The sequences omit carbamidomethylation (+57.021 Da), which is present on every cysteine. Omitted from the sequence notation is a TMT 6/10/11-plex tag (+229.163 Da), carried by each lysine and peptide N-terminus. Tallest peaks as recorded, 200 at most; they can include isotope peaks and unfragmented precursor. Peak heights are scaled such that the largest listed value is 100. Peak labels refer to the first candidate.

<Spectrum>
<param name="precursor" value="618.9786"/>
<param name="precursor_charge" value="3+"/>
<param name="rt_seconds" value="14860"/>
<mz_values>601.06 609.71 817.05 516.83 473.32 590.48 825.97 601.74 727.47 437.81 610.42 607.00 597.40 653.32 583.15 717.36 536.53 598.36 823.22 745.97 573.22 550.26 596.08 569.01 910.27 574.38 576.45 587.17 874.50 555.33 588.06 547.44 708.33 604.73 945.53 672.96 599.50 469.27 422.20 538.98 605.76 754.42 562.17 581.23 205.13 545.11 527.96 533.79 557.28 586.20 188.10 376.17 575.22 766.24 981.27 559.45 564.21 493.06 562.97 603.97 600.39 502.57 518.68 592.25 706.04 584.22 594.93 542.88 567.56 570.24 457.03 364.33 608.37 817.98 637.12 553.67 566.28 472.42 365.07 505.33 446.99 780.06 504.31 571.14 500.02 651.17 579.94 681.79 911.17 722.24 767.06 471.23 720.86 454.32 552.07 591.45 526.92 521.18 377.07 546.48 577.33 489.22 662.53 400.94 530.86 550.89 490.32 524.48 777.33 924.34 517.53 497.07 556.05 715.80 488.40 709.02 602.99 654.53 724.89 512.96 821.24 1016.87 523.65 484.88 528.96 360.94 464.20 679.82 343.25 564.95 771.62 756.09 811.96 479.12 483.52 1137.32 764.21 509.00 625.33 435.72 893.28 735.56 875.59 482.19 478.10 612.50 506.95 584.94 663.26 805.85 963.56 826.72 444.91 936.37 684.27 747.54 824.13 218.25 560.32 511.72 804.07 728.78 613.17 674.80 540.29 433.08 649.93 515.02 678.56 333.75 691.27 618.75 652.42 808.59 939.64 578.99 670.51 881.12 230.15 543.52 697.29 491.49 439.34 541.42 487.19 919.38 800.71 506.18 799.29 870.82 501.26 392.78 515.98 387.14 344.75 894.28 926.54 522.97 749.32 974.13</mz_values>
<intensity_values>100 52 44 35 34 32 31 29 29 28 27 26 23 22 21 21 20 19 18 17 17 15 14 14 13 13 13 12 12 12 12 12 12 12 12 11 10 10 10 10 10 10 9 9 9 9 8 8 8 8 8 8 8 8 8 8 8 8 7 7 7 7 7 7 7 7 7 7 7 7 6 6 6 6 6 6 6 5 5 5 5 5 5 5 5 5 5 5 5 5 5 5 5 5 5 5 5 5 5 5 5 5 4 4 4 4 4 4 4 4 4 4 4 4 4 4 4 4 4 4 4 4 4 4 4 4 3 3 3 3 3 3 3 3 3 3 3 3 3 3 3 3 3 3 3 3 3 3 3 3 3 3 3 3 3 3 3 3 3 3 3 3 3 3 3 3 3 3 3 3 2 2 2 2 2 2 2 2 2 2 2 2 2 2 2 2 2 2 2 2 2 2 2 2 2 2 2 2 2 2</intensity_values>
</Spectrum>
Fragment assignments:
  205.13 y1+
  365.07 y2+
  422.20 y3+
  550.26 y5+
  766.24 y7+
  823.22 y8+
  910.27 y9+
  727.47 b5+
  874.50 b6+
  945.53 b7+
  516.83 b8++
  653.32 b11++
  717.36 b13++
  745.97 b14++
  825.97 b15++
  536.53 b9-H2O++
  672.96 b12-H2O++
  708.33 b13-H2O++
  817.05 b15-H2O++
  473.32 a3+
  767.06 y7+ isotope
  824.13 y8+ isotope
  875.59 b6+ isotope
  911.17 y9+ isotope
Candidate: GLTLLFASGDTGAGCW, probable
Mods: only the fixed ones
Formula: C80[13C]4H128N19[15N]O25S
Calculated monoisotopic mass: 1853.9185 Da
Mass error: -2.4 ppm
Bonds covered: 9 of 15
Taxon: Rattus norvegicus
Measured neutral mass: 1853.914 Da
Cleavage: one end was not made by the enzyme
Stretches of unproven order: G1-L5, D10-T11, G12-A13

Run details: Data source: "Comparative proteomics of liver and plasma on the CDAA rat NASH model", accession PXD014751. Origin (species): Rattus norvegicus. Sample details: strain: Han Wistar (RjHan:WI); time: 12 weeks on diet; diet: CDAA and CSAA animals mixed in one TMT plex. Enzyme: trypsin. Tandem mass spectra were obtained on Orbitrap Fusion Lumos by means of CID fragmentation. Fragments were measured at unit resolution, so match them within 0.5 m/z.